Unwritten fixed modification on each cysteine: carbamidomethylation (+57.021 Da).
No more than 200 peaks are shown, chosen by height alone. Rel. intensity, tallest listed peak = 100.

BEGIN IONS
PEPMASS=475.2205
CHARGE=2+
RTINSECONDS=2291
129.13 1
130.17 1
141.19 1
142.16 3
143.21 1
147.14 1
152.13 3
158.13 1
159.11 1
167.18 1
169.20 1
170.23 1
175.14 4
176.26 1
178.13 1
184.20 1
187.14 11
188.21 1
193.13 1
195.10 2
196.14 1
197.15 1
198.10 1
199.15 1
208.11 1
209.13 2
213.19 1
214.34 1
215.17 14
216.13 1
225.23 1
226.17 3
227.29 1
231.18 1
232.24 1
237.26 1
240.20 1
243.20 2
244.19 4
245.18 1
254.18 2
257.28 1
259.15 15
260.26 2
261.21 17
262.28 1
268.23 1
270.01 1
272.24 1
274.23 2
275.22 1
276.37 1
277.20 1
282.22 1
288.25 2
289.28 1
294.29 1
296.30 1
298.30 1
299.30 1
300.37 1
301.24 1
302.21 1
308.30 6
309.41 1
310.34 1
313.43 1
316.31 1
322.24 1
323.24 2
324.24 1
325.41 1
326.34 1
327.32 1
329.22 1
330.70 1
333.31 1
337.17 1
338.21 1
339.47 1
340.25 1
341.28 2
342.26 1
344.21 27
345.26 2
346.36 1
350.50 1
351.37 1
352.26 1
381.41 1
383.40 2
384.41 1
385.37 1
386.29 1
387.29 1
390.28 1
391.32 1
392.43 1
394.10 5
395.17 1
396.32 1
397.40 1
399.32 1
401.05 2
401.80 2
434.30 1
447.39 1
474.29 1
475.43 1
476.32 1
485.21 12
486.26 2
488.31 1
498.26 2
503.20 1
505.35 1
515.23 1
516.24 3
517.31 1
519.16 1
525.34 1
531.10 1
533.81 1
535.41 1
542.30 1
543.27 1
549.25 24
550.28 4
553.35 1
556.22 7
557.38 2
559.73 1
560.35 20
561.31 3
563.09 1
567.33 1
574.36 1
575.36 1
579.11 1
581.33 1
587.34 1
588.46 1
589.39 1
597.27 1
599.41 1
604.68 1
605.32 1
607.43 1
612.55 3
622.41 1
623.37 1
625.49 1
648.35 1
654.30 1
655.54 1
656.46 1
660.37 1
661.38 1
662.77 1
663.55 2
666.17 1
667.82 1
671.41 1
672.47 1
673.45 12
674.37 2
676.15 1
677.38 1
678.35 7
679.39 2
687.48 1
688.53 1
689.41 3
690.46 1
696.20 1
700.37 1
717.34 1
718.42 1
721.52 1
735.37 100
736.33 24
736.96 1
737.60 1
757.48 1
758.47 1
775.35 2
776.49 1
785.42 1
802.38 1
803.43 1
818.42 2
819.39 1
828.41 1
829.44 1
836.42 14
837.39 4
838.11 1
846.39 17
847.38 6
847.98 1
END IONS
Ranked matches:
- LTGEDCVR (high, 90%)
PTMs: only the fixed ones; Monoisotopic mass: 948.4335 Da; Precursor mass error: -7.4 ppm; Intensity explained: 44%; Bond coverage: 7 of 7
Annotated peaks: {"175.14": "y1", "187.14": "a2", "215.17": "b2", "244.19": "a3", "274.23": "y2", "516.24": "b5", "517.31": "b5 M+1", "549.25": "y4", "550.28": "y4 M+1", "678.35": "y5", "679.39": "y5 M+1", "735.37": "y6", "736.33": "y6 M+1", "818.42": "y7-H2O", "819.39": "y7-H2O M+1", "836.42": "y7", "837.39": "y7 M+1"}

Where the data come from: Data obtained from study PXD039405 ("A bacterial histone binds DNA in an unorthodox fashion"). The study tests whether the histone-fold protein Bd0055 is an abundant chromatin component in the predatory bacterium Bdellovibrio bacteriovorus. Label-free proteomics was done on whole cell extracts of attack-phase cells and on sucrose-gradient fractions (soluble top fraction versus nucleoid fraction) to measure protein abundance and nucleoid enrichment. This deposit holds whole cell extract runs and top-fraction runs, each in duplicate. Sample details: organism: Bdellovibrio bacteriovorus; material: cells; extract: sucrose gradient top fraction (soluble cytosolic proteins); method: LTQ Orbitrap Velos, CID, 120 min stepped gradient. Cleavage enzyme: trypsin. Peptide fragmentation: CID. Low-resolution MS/MS; allow 0.5 m/z on fragment masses.